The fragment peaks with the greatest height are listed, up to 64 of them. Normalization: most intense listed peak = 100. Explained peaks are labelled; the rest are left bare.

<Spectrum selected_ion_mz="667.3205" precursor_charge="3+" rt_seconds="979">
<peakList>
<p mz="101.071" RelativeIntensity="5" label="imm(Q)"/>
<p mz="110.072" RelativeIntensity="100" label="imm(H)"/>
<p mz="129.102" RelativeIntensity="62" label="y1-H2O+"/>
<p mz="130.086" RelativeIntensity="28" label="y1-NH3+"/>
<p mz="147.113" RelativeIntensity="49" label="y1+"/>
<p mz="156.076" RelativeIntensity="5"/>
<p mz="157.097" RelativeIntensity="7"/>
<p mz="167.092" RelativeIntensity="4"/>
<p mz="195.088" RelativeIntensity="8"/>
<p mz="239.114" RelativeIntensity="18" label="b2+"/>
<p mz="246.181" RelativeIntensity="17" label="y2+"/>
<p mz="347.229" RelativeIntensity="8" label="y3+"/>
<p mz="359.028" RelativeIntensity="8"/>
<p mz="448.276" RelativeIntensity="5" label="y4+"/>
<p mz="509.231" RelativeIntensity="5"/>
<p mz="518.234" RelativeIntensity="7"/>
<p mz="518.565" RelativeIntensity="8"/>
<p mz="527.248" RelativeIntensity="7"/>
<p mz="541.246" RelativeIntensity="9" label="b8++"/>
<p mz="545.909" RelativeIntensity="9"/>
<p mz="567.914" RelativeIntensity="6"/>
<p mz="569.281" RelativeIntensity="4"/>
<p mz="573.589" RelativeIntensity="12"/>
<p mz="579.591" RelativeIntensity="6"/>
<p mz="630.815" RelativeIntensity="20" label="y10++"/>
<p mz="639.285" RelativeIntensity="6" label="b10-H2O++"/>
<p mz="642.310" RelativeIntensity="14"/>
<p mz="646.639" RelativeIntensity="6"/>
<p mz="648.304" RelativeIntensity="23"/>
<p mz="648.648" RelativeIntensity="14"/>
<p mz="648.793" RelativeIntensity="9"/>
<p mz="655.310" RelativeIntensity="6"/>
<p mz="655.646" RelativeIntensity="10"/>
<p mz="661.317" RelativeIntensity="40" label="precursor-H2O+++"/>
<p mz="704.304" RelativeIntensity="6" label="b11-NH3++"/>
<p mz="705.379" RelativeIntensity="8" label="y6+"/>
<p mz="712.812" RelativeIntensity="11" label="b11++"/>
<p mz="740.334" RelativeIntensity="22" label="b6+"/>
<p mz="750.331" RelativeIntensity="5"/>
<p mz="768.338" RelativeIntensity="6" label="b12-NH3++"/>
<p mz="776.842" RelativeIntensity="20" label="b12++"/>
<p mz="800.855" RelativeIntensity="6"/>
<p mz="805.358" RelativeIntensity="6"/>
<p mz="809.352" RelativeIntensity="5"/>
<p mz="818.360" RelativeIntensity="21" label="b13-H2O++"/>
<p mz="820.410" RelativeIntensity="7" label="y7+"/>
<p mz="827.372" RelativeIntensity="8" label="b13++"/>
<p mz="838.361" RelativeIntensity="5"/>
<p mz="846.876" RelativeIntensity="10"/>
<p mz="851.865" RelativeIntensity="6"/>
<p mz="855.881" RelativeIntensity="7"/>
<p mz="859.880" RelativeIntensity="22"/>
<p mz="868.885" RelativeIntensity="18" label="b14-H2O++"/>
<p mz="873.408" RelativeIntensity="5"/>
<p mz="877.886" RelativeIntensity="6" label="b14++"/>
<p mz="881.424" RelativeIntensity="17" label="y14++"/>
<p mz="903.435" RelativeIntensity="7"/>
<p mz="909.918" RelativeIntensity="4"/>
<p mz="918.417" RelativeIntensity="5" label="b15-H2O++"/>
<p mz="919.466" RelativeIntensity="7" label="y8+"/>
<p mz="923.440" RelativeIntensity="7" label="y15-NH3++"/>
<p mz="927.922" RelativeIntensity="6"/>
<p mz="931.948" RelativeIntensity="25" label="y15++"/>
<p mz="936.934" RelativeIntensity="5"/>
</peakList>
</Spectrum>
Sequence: HTTERDFH[Carbamidomethyl]VDEQTTVK (0.75)
Observed mass: 1998.940 Da

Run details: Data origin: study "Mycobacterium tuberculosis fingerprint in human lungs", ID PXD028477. The study covers Homo sapiens and Mycobacterium tuberculosis H37Rv. Recorded for this sample: material: exhaled breath condensate; extract: total protein, trypsin digest. The protease here was trypsin. The instrument in this experiment was Q Exactive HF-X.